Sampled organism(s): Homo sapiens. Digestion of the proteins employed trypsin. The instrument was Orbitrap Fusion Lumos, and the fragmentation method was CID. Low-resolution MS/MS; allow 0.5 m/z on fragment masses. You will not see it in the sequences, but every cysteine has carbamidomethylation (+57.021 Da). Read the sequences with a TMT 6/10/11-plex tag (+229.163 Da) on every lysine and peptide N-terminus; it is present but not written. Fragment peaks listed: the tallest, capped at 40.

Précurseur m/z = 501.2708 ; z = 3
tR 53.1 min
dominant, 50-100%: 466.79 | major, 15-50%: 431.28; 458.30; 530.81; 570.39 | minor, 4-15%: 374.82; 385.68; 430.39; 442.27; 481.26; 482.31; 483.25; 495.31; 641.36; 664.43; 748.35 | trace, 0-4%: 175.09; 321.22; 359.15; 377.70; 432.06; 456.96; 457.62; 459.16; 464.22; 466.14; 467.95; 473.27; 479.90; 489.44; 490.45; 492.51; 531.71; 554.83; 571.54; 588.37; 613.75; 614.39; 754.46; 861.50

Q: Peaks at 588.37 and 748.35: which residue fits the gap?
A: The peaks are 159.98 apart, matching cysteine (C) with carbamidomethylation with residue mass 160.03.

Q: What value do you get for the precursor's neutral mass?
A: 1500.791 Da, the result of (m/z minus 1.00728) times 3.

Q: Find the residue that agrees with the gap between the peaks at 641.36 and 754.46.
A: Difference 113.10, in line with leucine or isoleucine (L/I) (residue mass 113.08).

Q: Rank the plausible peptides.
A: SEAACLAAGPGIR [high]

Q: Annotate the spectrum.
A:
175.09: y_1
321.22: y_7(2+)
431.28: b_6(2+)
442.27: y_4
466.79: b_7(2+)
481.26: y_5-H2O
482.31: y_5-NH3
530.81: b_9(2+)
570.39: y_6 or b_4-H2O
588.37: b_4
641.36: y_7
664.43: b_12(2+)
748.35: b_5
754.46: y_8
861.50: b_6

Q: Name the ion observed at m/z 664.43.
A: m/z 664.43 is labelled b_12(2+), which refers to the first 12 residues (SEAACLAAGPGI), charge 2+.

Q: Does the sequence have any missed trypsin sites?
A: None.

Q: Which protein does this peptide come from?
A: Attractin (ATRN, O75882), residues 653 to 665.